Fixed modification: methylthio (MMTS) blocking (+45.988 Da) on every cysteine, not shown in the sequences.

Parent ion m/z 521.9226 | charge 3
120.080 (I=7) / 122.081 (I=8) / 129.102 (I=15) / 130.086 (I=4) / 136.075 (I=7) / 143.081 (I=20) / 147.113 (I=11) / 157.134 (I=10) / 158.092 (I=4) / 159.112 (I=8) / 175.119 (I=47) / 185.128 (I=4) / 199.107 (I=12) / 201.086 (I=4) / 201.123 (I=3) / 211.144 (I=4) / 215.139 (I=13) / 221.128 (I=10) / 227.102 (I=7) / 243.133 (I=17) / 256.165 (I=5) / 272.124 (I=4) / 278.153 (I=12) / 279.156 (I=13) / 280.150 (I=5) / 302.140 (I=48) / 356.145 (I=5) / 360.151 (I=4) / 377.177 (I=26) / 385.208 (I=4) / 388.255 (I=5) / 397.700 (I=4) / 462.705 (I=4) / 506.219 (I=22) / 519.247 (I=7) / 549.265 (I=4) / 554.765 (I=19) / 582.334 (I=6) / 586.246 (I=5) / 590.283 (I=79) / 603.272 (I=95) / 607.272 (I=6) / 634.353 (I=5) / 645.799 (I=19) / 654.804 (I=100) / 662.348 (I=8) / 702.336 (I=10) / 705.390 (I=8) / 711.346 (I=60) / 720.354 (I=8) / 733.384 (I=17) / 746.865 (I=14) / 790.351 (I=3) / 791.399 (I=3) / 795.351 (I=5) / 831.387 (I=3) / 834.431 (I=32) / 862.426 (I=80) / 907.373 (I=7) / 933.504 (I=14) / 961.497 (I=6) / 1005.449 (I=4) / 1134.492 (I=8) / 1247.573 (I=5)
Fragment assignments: no assignments
Peptide candidates: not identified
Precursor neutral mass: 1562.746 Da

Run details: The sample is from Marchantia polymorpha. The proteins had been digested by trypsin. MS instrument: Orbitrap Exploris 480 | fragmentation: HCD.